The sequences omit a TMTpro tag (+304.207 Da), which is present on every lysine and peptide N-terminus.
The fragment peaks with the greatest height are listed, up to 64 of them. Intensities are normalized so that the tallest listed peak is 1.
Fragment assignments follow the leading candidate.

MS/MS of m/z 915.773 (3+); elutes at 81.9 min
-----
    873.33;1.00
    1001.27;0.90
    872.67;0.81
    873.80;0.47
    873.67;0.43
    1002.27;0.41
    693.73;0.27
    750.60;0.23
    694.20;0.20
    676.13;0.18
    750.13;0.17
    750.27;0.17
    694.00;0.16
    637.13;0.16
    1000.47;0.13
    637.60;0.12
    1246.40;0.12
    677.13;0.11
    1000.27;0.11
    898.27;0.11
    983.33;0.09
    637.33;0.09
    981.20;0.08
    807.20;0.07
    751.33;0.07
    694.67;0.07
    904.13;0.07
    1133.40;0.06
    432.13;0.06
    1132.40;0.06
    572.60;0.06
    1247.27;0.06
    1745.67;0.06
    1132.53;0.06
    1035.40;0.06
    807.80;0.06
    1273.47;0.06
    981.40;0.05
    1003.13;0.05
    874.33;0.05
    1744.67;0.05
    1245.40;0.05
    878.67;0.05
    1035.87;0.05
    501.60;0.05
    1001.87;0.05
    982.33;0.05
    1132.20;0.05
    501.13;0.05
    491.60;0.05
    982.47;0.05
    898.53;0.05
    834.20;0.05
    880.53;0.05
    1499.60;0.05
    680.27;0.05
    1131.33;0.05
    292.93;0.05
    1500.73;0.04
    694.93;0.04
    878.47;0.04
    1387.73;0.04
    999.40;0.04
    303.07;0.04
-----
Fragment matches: 303.07 = y2 +QR | 432.13 = y3 +E | 1000.47 = y8 | 1131.33 = y9 +M | 1246.40 = y10 +N[+0.9840] | 680.27 = y11 2+ +L | 834.20 = b5 | 981.20 = b6 +F | 1273.47 = b8 +YE | 637.13 = b8 2+ | 693.73 = b9 2+ +I | 1499.60 = b10 +L | 750.60 = b10 2+ | 807.80 = b11 2+ +N[+0.9840] | 873.33 = b12 2+ +M | 676.13 = y5 or b3 | 983.33 = y8-NH3 or y16-NH3 2+ | 1247.27 = y10 iso1 | 1500.73 = b10 iso1
Rank 1: DQQSAFYEILN[+0.9840]MPNLN[+0.9840]EEQR
Assignment confidence: 35%
Not ruled out: DQQSAFYEILN[+0.9840]MPN[+0.9840]LNEEQR, 20%; DQQSAFYEILNMPN[+0.9840]LN[+0.9840]EEQR, 20%; anything else, 25%
Precursor neutral mass: 2744.297 Da

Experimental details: organism=Homo sapiens. Experimental condition: material: pluripotent stem cell chromatin; extract: anti-PCGF3+5 chromatin immunoprecipitation (RIME). The peptides result from digestion with trypsin. MS instrument: Orbitrap Fusion Lumos | fragmentation: CID. Fragments were measured at unit resolution, so match them within 0.5 m/z.